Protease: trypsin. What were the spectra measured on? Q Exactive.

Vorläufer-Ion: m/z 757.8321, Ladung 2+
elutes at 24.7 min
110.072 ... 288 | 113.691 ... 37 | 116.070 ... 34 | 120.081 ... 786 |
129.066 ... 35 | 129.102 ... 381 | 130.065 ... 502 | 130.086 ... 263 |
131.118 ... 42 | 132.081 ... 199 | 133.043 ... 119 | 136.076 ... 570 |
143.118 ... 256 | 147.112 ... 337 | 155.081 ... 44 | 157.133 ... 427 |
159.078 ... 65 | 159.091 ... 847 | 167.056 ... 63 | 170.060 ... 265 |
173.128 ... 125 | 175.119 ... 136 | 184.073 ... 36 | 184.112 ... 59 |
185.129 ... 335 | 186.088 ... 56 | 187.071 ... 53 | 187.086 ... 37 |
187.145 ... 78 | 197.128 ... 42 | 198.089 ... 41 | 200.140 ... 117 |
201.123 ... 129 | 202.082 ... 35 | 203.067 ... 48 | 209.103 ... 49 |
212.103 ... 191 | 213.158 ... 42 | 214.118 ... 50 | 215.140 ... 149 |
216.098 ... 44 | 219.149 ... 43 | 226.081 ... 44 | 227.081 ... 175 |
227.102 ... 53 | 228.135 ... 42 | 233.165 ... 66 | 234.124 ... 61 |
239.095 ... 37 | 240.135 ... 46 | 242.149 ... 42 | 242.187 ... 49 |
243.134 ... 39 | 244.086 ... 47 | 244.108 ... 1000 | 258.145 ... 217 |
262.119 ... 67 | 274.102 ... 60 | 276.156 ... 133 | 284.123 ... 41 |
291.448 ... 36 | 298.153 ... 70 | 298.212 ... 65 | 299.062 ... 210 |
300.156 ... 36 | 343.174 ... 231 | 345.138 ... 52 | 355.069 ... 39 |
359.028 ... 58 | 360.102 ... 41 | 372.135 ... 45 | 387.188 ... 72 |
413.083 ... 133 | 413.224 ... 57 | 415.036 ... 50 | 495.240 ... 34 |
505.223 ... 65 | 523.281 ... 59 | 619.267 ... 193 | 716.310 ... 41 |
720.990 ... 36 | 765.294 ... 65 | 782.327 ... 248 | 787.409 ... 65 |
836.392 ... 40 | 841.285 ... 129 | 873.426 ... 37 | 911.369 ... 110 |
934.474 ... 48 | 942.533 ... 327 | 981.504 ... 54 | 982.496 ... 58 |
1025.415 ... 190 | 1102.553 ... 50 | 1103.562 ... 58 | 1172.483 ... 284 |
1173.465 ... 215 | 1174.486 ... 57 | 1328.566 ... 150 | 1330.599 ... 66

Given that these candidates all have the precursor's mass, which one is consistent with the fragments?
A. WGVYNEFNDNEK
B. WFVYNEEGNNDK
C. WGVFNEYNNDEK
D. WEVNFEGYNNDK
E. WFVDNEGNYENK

(C)

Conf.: 99%
Peak annotations: imm(F) (120.081), y1-H2O (129.102), y1-NH3 (130.086), imm(Y) (136.076), y1 (147.112), imm(W) (159.091), int(FN-CO) (234.124), b2 (244.108), y2-H2O (258.145), int(FN) (262.119), y2 (276.156), b3 (343.174), y4 (505.223), y5 (619.267), b6-NH3 (716.310), y6-NH3 (765.294), y6 (782.327), y7 (911.369), y8 (1025.415), y9 (1172.483), y11 (1328.566)